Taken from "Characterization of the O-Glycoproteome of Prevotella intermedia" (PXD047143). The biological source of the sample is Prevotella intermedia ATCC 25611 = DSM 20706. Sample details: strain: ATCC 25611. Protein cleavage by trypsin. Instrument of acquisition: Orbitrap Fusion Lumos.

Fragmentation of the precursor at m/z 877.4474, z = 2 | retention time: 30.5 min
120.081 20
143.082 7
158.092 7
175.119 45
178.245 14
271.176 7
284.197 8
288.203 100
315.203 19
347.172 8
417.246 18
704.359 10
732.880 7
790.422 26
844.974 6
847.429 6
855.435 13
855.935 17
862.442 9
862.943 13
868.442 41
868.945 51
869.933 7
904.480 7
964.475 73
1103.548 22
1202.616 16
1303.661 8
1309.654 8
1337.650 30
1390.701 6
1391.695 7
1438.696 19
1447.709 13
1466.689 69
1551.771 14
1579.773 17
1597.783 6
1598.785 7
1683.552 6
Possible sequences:
  AAFGSTVRPYSAEELR (confidence 99%)
Formula: C77H120N22O25
Calculated mass: 1752.8795 Da
Error: +0.4 ppm
Matched intensity: 81%
Bond coverage: 8 of 15
Precursor neutral mass: 1752.880 Da
Termini: one end was not made by the enzyme
Stretches of unproven order: S5-R8, P9-Y10, S11-E13
Fragment matches: 175.119 -> y1, 288.203 -> y2, 417.246 -> y3, 704.359 -> y6, 964.475 -> y8, 732.880 -> y13++, 143.082 -> b2, 347.172 -> b4, 790.422 -> b8, 1337.650 -> b13, 1466.689 -> b14, 1579.773 -> b15, 158.092 -> y1-NH3, 271.176 -> y2-NH3, 1103.548 -> y9-NH3, 1202.616 -> y10-NH3, 1303.661 -> y11-NH3, 1390.701 -> y12-NH3, 1447.709 -> y13-NH3, 1309.654 -> a13, 1438.696 -> a14, 868.442 -> parent-H2O++, 120.081 -> imm. F, 868.945 -> parent-H2O++ M+1, 1391.695 -> y12-NH3 M+1